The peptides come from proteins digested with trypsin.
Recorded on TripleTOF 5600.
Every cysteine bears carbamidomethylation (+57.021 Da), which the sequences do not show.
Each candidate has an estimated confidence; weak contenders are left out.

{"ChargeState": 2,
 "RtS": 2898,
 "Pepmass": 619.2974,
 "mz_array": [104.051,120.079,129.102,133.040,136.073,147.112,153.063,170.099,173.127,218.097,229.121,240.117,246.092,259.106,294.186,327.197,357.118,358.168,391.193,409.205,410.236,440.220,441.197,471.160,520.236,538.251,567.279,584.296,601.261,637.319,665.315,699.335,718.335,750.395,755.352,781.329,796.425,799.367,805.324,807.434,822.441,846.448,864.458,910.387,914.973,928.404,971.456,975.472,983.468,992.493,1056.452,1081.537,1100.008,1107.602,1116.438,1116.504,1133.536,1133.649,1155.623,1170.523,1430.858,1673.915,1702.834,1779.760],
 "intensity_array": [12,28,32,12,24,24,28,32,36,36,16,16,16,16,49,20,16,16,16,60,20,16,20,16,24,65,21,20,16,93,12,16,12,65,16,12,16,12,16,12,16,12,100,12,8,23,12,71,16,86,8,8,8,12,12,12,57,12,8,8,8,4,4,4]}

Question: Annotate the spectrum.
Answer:
y1+ +K: 147.112
y2+ +F: 294.186
y3+ +D: 409.205
y4+ +E: 538.251
y5+ +V: 637.319
y6+ +L: 750.395
y7+ +N: 864.458
y8+ +Q: 992.493
b2+ +NM: 246.092
y1-H2O+: 129.102
y3-H2O+: 391.193
y4-H2O+: 520.236
y7-H2O+: 846.448
y8-NH3+: 975.472
b3-NH3+: 357.118
b4-NH3+: 471.160
a2+: 218.097
immonium M: 104.051
immonium F: 120.079

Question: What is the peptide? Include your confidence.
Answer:
- NMQNLVEDFK (very high, 99%)

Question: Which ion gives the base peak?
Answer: The ion y7+ accounts for m/z 864.458: the last 7 residues (NLVEDFK), charge 1+.

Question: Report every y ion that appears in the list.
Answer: y1, y2, y3, y4, y5, y6, y7 and y8.

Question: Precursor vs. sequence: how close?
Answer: That is an error of -0.5 ppm, since the calculated m/z is 619.2977.

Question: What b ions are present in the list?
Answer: b2.